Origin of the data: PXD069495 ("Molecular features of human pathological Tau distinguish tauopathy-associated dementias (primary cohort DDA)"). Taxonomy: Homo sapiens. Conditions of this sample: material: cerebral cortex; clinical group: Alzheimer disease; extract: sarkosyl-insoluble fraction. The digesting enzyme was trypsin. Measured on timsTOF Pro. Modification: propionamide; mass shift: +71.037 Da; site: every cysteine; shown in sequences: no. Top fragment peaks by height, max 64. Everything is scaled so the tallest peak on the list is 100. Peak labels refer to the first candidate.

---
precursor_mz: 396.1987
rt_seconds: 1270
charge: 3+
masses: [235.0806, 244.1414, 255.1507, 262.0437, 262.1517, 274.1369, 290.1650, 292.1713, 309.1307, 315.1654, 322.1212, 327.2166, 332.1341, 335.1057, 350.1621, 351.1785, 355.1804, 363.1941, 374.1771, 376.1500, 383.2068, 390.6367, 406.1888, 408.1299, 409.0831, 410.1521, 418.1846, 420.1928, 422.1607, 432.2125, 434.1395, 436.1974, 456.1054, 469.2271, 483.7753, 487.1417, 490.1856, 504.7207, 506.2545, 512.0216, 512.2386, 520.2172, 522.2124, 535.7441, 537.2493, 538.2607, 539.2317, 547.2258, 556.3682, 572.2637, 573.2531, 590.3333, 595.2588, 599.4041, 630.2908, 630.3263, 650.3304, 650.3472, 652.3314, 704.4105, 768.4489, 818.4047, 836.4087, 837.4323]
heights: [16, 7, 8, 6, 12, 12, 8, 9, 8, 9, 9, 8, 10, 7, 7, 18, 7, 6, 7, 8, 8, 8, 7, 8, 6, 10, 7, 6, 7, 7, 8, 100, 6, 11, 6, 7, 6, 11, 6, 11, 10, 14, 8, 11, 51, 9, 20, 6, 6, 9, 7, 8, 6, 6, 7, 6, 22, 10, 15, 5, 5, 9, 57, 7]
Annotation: 262.1517: y2; 436.1974: y3; 650.3304: y5; 836.4087: y6; 351.1785: b3; 650.3472: b5; 244.1414: y2-H2O; 418.1846: y3-H2O; 520.2172: y4-NH3; 818.4047: y6-H2O; 535.7441: y8-NH3++
Peptide matches:
1. VNHWLTCSR	almost certain
PTMs: only the fixed ones; Elemental formula: C51H79N17O14S; Precursor error: +2.5 ppm; Share of listed intensity explained: 36%; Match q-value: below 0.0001; Species: Homo sapiens; Measured neutral mass: 1185.574 Da